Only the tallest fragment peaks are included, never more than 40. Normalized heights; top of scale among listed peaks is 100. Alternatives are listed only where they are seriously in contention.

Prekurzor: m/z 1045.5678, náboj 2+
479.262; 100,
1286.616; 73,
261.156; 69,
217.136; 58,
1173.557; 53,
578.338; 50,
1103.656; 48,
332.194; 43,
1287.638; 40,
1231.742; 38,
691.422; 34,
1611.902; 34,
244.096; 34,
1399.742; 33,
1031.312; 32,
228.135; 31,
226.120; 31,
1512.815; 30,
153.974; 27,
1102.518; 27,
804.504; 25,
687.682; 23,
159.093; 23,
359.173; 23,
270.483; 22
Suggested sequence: MINEEELKDAIILVFANK [very strong]
Mods: none | Molecular formula: C94H156N22O29S | Monoisotopic mass: 2089.1129 Da | Bond coverage: 11 of 17 | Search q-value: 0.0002 | Residues the ladder does not order: M1-N3, E4-L7, N17-K18
Peak assignments:
* 479.262 = y4
* 1286.616 = b11
* 261.156 = y2
* 217.136 = a2
* 1173.557 = b10
* 578.338 = y5
* 1103.656 = y10
* 332.194 = y3
* 1231.742 = y11
* 691.422 = y6
* 1611.902 = b14
* 244.096 = internal-NE
* 1399.742 = b12
* 228.135 = internal-IN
* 1512.815 = b13
* 1102.518 = b9
* 804.504 = y7
* 359.173 = b3

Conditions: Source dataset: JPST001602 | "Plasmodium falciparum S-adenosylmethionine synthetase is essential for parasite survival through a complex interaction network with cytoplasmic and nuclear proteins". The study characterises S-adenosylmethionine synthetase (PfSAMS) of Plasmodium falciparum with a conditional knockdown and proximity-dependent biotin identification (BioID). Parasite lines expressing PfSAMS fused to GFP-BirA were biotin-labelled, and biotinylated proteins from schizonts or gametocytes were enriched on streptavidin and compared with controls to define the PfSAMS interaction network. The sample: organism: Plasmodium falciparum; strain: NF54; extract: streptavidin pull-down of biotinylated proteins; method: nanoLC-MS/MS Orbitrap Exploris 480 DDA positive mode. Protease for the digest: trypsin. Fragmentation used: HCD.